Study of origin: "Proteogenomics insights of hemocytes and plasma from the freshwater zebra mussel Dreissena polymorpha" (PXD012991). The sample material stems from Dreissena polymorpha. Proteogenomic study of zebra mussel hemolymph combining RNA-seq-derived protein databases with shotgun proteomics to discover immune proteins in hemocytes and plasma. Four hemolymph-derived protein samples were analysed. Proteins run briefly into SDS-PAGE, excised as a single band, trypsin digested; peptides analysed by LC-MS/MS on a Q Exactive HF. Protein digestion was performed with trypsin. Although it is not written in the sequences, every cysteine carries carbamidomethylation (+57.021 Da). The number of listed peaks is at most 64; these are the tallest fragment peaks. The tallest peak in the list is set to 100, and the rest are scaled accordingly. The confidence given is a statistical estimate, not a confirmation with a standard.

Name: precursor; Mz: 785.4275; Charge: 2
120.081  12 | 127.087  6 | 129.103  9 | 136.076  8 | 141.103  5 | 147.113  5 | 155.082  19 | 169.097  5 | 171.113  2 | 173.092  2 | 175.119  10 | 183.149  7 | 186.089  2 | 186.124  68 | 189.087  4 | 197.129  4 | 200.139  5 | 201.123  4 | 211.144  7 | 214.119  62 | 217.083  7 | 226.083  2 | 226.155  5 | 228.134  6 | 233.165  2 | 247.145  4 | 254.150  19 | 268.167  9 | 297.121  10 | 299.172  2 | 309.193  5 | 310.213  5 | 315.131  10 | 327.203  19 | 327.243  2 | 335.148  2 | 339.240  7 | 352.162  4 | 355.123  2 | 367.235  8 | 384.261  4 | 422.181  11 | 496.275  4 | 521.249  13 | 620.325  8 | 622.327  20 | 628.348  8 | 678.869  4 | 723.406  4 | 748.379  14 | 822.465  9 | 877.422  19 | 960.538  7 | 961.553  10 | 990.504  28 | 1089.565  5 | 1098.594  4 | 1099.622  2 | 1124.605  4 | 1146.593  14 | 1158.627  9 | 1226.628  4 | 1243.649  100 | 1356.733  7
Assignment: NVLPGVLEQVVSCR
Probability correct: 99%
Runners-up: nothing close
Mass error: +3.8 ppm | Matched intensity: 76% | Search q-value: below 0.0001 | Neutral mass: 1568.840 Da
Annotation: y11 at 1243.649, a2 at 186.124, b2 at 214.119, y8 at 990.504, y11²⁺ at 622.327, y7 at 877.422, PGV internal at 254.150, b3 at 327.203, PG internal at 155.082, y6 at 748.379, y10 at 1146.593, y4 at 521.249, y3 at 422.181, y1 at 175.119, b8 at 822.465, LPG internal at 268.167, VLPG internal at 367.235, y5 at 620.325, y12 at 1356.733, LP internal at 211.144, LP-CO internal at 183.149, PG-CO internal at 127.087, QV internal at 228.134, y9 at 1089.565, QV-CO internal at 200.139, VLP internal at 310.213, b3-H2O at 309.193, y11-NH3 at 1226.628, PGVLE internal at 496.275, y12²⁺ at 678.869, y2 at 335.148